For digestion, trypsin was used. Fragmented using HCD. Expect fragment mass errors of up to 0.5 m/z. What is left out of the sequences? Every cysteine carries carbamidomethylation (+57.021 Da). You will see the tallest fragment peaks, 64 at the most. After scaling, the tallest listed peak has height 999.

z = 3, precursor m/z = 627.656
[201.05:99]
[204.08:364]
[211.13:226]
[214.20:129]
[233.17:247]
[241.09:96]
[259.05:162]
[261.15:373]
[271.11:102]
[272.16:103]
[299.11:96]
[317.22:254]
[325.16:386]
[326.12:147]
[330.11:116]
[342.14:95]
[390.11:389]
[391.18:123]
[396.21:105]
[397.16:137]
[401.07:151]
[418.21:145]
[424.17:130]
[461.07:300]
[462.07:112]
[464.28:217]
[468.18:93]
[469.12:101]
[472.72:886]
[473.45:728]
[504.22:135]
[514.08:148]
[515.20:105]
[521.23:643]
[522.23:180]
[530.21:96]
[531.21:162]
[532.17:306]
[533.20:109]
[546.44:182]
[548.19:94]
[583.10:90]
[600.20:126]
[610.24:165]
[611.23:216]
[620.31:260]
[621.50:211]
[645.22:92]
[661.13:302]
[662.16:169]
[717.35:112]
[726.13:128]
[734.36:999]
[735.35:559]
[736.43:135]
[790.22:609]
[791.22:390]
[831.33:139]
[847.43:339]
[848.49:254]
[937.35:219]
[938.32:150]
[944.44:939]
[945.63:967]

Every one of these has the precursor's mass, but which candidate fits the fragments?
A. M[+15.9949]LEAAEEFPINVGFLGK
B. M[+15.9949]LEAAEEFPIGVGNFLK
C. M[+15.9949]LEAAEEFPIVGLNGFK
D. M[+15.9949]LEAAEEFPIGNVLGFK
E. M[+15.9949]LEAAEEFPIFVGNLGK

Final answer: A, M[+15.9949]LEAAEEFPINVGFLGK.

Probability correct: 99%
Annotated peaks: 734.36 y7; 944.44 y9; 472.72 y9++; 521.23 y5; 790.22 b7; 735.35 y7 iso1; 791.22 b7 iso1; 390.11 b3; 261.15 b2 or y5++; 204.08 y2; 847.43 y8; 532.17 b5; 661.13 b6; 461.07 b4; 620.31 y6; 317.22 y3; 937.35 b8; 464.28 y4; 611.23 y11++; 546.44 y10++; 522.23 y5 iso1; 662.16 b6 iso1; 938.32 b8 iso1; 504.22 y5-NH3 or a5; 424.17 y8++; 391.18 b3 iso1; 462.07 b4 iso1; 717.35 y7-NH3; 533.20 b5 iso1; 469.12 b8++; 299.11 y3-H2O